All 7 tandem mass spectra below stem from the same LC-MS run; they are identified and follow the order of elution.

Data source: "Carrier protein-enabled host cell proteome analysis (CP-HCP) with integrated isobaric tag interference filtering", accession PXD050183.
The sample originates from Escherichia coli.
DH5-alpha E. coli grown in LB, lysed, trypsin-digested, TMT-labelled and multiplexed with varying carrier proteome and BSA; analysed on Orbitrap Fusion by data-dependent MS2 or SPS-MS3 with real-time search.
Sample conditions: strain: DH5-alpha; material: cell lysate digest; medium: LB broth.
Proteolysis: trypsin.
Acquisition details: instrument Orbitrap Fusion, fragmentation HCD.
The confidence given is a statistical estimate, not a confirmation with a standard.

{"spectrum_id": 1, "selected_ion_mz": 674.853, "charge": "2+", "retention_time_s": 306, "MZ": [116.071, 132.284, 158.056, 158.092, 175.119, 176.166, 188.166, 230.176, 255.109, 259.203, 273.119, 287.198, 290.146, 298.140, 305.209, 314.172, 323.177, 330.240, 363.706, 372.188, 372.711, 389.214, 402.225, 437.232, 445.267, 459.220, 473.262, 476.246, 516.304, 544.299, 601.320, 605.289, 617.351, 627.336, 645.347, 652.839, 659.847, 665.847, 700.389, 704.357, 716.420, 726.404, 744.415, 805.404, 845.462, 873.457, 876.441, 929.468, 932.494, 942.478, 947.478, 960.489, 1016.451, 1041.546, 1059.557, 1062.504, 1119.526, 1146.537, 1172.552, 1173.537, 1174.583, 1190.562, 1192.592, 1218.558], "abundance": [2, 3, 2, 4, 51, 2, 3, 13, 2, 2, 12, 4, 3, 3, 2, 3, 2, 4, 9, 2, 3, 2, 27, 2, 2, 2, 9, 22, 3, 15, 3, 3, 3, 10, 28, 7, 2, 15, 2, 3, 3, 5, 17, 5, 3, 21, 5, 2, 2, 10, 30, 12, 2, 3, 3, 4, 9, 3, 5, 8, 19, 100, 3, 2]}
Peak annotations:
m/z 158.09: y1-NH3
m/z 175.12: y1
m/z 273.12: y2-NH3
m/z 290.15: y2
m/z 372.19: y3-NH3
m/z 389.21: y3
m/z 402.23: b2
m/z 445.27: a3
m/z 459.22: y4-NH3
m/z 473.26: b3
m/z 476.25: y4
m/z 544.30: b4
m/z 605.29: y5
m/z 627.34: b5-H2O
m/z 645.35: b5
m/z 665.85: parent-H2O^2+
m/z 704.36: y6
m/z 726.40: b6-H2O
m/z 744.42: b6
m/z 805.40: y7
m/z 845.46: a7
m/z 873.46: b7
m/z 876.44: y8
m/z 929.47: y9-H2O
m/z 932.49: a8
m/z 942.48: b8-H2O
m/z 947.48: y9
m/z 960.49: b8
m/z 1041.55: b9-H2O
m/z 1059.56: b9
m/z 1062.50: y10
m/z 1174.58: b10
Proposed peptide: (+229.16)-GDAATVESVDR
Posterior probability: 99%
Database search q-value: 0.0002
Organism: Escherichia coli
Order not shown by the fragments: none

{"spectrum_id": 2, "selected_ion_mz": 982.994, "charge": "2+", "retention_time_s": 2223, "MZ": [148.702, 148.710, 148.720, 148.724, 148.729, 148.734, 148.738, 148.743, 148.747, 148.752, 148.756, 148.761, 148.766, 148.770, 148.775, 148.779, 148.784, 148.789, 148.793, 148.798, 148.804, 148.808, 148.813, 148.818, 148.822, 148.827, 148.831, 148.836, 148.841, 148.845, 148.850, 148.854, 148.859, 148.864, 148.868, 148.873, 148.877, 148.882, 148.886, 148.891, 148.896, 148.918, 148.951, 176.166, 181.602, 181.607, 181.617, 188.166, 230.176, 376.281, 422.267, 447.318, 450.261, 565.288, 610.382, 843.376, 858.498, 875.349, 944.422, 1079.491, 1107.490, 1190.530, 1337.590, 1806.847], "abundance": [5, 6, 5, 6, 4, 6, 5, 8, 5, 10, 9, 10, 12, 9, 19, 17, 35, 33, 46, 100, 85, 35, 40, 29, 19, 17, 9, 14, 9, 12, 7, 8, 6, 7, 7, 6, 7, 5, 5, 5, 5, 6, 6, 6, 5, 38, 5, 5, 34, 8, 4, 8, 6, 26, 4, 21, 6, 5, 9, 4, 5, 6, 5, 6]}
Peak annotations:
m/z 376.28: y1
m/z 422.27: a2
m/z 447.32: y2
m/z 450.26: b2
m/z 565.29: b3
m/z 610.38: y3
m/z 843.38: b5
m/z 858.50: y5
m/z 944.42: b6
m/z 1079.49: a7
m/z 1107.49: b7
m/z 1190.53: b8-H2O
m/z 1337.59: b9-H2O
Proposed peptide: (+229.16)-GYDYDTYTFYAK(+229.16)
Posterior probability: 90%
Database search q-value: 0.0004
Organism: Escherichia coli
Order not shown by the fragments: G1-Y2, Y4-D5, T8-F9

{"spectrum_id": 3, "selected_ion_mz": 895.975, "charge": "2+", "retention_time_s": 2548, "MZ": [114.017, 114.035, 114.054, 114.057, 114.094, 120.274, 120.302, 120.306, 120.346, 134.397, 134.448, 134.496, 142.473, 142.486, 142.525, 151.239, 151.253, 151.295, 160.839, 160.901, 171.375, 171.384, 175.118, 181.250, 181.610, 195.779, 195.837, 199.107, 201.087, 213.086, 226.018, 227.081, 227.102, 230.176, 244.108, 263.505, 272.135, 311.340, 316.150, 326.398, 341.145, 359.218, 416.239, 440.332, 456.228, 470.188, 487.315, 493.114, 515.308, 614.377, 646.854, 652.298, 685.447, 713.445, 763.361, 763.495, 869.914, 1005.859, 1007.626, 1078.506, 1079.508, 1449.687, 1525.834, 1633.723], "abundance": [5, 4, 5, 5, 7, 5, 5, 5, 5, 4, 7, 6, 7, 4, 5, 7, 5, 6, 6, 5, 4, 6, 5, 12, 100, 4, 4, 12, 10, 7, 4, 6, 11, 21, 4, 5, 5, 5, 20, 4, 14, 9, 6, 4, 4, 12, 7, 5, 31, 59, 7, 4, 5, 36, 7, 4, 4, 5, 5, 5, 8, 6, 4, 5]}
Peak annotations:
m/z 201.09: y2-H2O
m/z 316.15: y3
m/z 359.22: b1
m/z 416.24: b2
m/z 487.32: a3
m/z 515.31: b3
m/z 614.38: b4
m/z 685.45: a5
m/z 713.45: b5
m/z 1078.51: y10
Proposed peptide: (+229.16)-EGVVVPPVPDQEPEA
Posterior probability: 90%
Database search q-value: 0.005
Organism: Escherichia coli
Order not shown by the fragments: P6-E12, P13-A15

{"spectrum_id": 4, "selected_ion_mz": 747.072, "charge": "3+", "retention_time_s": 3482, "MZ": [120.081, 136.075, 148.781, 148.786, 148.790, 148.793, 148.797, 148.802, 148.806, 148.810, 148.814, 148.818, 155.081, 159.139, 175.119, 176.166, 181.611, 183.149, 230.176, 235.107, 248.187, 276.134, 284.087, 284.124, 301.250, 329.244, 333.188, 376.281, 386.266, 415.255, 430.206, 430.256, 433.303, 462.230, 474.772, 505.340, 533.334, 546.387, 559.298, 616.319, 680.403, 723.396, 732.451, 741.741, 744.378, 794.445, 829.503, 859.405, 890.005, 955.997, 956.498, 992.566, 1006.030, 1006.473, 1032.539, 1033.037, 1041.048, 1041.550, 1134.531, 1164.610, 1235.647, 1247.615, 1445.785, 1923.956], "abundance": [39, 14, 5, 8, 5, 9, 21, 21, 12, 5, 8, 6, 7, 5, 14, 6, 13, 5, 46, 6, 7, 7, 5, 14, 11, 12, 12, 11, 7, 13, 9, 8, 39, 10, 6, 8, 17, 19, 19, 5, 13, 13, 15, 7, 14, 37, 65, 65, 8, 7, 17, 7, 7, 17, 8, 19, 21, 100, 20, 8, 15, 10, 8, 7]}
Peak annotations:
m/z 120.08: F immonium
m/z 175.12: y1
m/z 301.25: a1
m/z 329.24: b1
m/z 333.19: y3
m/z 386.27: b2
m/z 462.23: y4
m/z 474.77: y6^2+
m/z 505.34: a3
m/z 533.33: b3
m/z 680.40: b4
m/z 723.40: y11^2+
m/z 794.45: b5
m/z 956.00: y15^2+
m/z 1033.04: b15^2+
m/z 1164.61: y8
m/z 1235.65: y9
m/z 1445.79: y11
Proposed peptide: (+229.16)-VGFFNPIASEK(+229.16)EEGTR
Posterior probability: 90%
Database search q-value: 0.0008
Organism: Escherichia coli
Order not shown by the fragments: P6-I7, S9-E10, K11-E12, G14-T15
Looks chimeric with: (+229.16)-EAEGQDFQLYPGELGK(+229.16) (3+, m/z 747.06): y3 546.39, b3 559.30, b4 616.32, y5 732.45, b5 744.38, y6 829.50, b6 859.41, y7 992.57, b7 1006.47, b8 1134.53, b9 1247.62

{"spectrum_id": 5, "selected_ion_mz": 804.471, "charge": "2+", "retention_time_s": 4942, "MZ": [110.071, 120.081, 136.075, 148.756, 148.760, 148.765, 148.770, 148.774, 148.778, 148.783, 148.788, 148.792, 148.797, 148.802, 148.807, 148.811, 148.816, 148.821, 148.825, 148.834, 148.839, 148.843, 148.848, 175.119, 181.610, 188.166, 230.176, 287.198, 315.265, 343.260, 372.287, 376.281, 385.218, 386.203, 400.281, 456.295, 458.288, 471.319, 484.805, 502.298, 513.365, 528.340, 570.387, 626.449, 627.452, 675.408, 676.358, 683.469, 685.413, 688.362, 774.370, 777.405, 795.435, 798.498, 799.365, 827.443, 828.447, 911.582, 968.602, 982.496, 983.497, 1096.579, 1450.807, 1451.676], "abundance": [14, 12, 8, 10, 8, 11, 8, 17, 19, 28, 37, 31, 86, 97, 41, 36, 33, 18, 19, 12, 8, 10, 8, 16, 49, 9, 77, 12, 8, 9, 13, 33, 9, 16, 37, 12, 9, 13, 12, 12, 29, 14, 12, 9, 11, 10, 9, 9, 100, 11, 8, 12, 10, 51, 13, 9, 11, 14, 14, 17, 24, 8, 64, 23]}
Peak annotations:
m/z 287.20: b1
m/z 372.29: a2
m/z 376.28: y1
m/z 400.28: b2
m/z 513.37: b3
m/z 626.45: b4
m/z 683.47: b5
m/z 777.41: y5-NH3
m/z 982.50: y7
Proposed peptide: (+229.16)-GLLIGMGMTEK(+229.16)
Posterior probability: 90%
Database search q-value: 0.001
Organism: Escherichia coli
Order not shown by the fragments: M6-E10

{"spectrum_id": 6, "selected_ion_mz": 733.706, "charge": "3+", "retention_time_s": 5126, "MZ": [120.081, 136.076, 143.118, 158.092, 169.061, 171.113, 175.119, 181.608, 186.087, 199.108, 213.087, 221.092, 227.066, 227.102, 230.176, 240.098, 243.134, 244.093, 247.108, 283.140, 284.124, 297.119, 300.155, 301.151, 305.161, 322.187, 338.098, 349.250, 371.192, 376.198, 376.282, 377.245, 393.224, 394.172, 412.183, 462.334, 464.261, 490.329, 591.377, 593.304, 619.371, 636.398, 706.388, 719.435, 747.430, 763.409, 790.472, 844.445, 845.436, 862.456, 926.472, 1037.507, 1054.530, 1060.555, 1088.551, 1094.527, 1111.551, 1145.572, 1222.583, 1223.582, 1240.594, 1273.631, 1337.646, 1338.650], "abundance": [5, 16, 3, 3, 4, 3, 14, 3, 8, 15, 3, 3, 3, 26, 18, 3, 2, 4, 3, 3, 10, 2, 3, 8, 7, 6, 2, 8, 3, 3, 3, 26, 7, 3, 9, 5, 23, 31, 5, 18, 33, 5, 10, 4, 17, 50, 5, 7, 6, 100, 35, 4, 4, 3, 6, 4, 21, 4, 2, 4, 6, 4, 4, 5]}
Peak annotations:
m/z 120.08: F immonium
m/z 136.08: Y immonium
m/z 143.12: GL-CO internal
m/z 158.09: y1-NH3
m/z 171.11: GL internal
m/z 175.12: y1
m/z 186.09: GQ internal
m/z 199.11: PE-CO internal
m/z 213.09: DP internal
m/z 221.09: YG internal
m/z 227.10: PE internal
m/z 243.13: IE internal
m/z 244.09: QD internal
m/z 284.12: PEG internal
m/z 300.16: GLE internal
m/z 305.16: y2-NH3
m/z 322.19: y2
m/z 371.19: IEQ internal
m/z 376.20: y3-NH3
m/z 393.22: y3
m/z 412.18: PEGQ internal
m/z 464.26: y4
m/z 593.30: y5
m/z 619.37: b3
m/z 706.39: y6
m/z 747.43: b4
m/z 763.41: y7
m/z 844.45: b5-H2O
m/z 862.46: b5
m/z 926.47: y8
m/z 1037.51: y9-NH3
m/z 1054.53: y9
m/z 1060.56: a7
m/z 1088.55: b7
m/z 1094.53: y10-NH3
m/z 1111.55: y10
m/z 1145.57: b8
m/z 1222.58: y11-H2O
m/z 1240.59: y11
m/z 1273.63: b9
m/z 1337.65: y12
m/z 1338.65: y12 M+1
Proposed peptide: (+229.16)-FIEQDPEGQYGLEAAFR
Posterior probability: 99%
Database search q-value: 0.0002
Organism: Escherichia coli
Order not shown by the fragments: F1-E3

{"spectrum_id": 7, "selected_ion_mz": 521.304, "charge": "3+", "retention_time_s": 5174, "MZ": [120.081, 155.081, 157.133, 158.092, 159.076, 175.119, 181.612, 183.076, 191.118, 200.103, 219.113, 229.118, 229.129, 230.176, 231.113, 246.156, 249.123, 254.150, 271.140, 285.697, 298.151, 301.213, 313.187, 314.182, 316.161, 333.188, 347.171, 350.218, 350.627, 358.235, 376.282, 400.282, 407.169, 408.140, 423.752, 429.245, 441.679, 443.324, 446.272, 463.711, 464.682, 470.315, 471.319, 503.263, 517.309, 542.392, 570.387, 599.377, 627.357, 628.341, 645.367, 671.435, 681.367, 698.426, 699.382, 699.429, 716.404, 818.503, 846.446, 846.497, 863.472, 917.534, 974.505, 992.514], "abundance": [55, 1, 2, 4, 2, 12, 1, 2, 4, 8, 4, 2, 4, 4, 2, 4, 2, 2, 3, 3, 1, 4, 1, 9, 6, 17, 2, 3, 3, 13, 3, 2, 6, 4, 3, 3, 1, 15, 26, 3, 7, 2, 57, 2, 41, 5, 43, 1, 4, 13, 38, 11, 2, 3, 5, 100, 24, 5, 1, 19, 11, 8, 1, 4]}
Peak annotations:
m/z 120.08: F immonium
m/z 158.09: y1-NH3
m/z 159.08: SA internal
m/z 175.12: y1
m/z 191.12: FA-CO internal
m/z 200.10: AQ internal
m/z 219.11: FA internal
m/z 229.12: VE internal
m/z 229.13: y2-NH3
m/z 246.16: y2
m/z 271.14: AQA internal
m/z 313.19: QAL internal
m/z 314.18: y6-H2O^2+
m/z 316.16: y3-NH3
m/z 333.19: y3
m/z 347.17: FAQ internal
m/z 429.25: y4-NH3
m/z 446.27: y4
m/z 517.31: y5
m/z 627.36: y6-H2O
m/z 628.34: y6-NH3
m/z 645.37: y6
m/z 699.38: y7-NH3
m/z 699.43: b5
m/z 716.40: y7
m/z 846.45: y8-NH3
m/z 846.50: b6
m/z 863.47: y8
m/z 917.53: b7
m/z 974.51: y9-H2O
m/z 992.51: y9
Proposed peptide: (+229.16)-AGIVEFAQALSAR
Posterior probability: 99%
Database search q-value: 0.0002
Organism: Escherichia coli
Order not shown by the fragments: A1-V4